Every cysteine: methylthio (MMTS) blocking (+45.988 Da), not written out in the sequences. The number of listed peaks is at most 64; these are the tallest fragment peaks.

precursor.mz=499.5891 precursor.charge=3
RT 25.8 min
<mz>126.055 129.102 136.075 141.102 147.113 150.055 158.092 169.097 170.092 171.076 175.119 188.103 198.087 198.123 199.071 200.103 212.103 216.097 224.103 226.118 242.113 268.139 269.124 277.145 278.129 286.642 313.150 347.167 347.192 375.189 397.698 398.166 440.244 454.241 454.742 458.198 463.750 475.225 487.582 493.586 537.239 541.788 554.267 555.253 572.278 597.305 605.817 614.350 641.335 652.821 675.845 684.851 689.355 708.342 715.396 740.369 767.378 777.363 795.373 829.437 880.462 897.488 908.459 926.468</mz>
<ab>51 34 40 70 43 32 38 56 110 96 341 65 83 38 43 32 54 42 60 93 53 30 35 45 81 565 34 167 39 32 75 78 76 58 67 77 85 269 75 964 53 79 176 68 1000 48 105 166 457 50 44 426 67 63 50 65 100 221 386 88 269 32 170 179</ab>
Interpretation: QSAQRPGSLPQGDR
Confidence: 0.99
Formula: C60H101N23O22; Calculated mass: 1495.7492 Da; Precursor mass error: -2.5 ppm; Share of listed intensity explained: 75%; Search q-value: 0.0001; Precursor neutral mass: 1495.745 Da
Assigned peaks: y(1) = 175.119; y(3) = 347.167; y(4) = 475.225; y(5) = 572.278; y(5)(2+) = 286.642; y(9) = 926.468; y(10)(2+) = 541.788; y(11)(2+) = 605.817; y(12)(2+) = 641.335; y(13)(2+) = 684.851; b(2) = 216.097; y(1)-NH3 = 158.092; y(4)-NH3 = 458.198; y(5)-NH3 = 555.253; y(5)-NH3(2+) = 278.129; y(11)-NH3(2+) = 597.305; y(13)-H2O(2+) = 675.845; b(2)-H2O = 198.087; b(2)-NH3 = 199.071; b(3)-H2O = 269.124; b(4)-NH3 = 398.166; b(5)-NH3 = 554.267; b(5)-H2O(2+) = 277.145; b(7)-NH3 = 708.342; b(8)-NH3 = 795.373; b(8)-H2O(2+) = 397.698; b(9)-NH3 = 908.459; b(9)-H2O(2+) = 454.241; b(13)-H2O(2+) = 652.821; a(2) = 188.103; p-H2O(3+) = 493.586; int PQ-CO = 198.123; int AQ = 200.103; int PGS-H2O = 224.103; int PQ = 226.118; int PGS = 242.113

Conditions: The sample is from Marchantia polymorpha. Proteins were cut into peptides with trypsin. Which instrument and fragmentation? Orbitrap Exploris 480 and HCD.